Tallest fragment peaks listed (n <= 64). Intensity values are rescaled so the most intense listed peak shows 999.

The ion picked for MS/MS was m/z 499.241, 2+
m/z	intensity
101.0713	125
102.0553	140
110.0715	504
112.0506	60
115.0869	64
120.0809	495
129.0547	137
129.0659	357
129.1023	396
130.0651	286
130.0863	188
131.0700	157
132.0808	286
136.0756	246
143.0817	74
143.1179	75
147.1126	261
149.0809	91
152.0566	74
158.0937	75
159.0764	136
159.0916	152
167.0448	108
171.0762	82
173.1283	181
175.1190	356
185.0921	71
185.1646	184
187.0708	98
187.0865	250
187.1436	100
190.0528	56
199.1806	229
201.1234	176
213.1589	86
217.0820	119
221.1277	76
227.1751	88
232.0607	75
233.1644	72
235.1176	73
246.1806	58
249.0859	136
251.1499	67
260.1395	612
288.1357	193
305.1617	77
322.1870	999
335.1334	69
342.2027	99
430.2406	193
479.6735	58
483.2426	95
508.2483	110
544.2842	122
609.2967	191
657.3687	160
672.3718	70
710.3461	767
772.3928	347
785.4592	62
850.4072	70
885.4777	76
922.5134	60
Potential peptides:
1) TWTTADFR (99%)
Mods: none; Formula: C45H64N12O14; Calculated mass: 996.4665 Da; Matched intensity: 35%; Backbone bonds with an ion: 5 of 7; Source protein: A-kinase anchor protein 8-like (AKAP8L, Q9ULX6); Protein positions: 265-272; Stretches of unproven order: T1-W2, A5-D6
Peaks accounted for:
101.0713	125	none
102.0553	140	none
110.0715	504	none
112.0506	60	none
115.0869	64	none
120.0809	495	immonium F
129.0547	137	none
129.0659	357	none
129.1023	396	none
130.0651	286	none
130.0863	188	none
131.0700	157	none
132.0808	286	none
136.0756	246	none
143.0817	74	none
143.1179	75	none
147.1126	261	none
149.0809	91	none
152.0566	74	none
158.0937	75	y1-NH3
159.0764	136	none
159.0916	152	immonium W
167.0448	108	none
171.0762	82	none
173.1283	181	none
175.1190	356	y1
185.0921	71	none
185.1646	184	none
187.0708	98	none
187.0865	250	none
187.1436	100	none
190.0528	56	none
199.1806	229	none
201.1234	176	none
213.1589	86	none
217.0820	119	none
221.1277	76	none
227.1751	88	none
232.0607	75	none
233.1644	72	none
235.1176	73	none
246.1806	58	none
249.0859	136	none
251.1499	67	none
260.1395	612	a2
288.1357	193	b2
305.1617	77	y2-NH3
322.1870	999	y2
335.1334	69	none
342.2027	99	none
430.2406	193	none
479.6735	58	none
483.2426	95	none
508.2483	110	y4
544.2842	122	none
609.2967	191	y5
657.3687	160	none
672.3718	70	none
710.3461	767	y6
772.3928	347	none
785.4592	62	none
850.4072	70	none
885.4777	76	none
922.5134	60	none
Likely also present: LLDLNPASR, 2+, precursor 499.79. Ions: b2 227.1751, b3 342.2027, y4 430.2406, y5 544.2842, y6 657.3687, y7 772.3928, y8 885.4777

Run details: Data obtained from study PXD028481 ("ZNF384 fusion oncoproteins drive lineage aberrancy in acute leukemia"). organism=Homo sapiens. Proteins were subjected to digestion with trypsin. Spectra were recorded on Q Exactive using HCD fragmentation.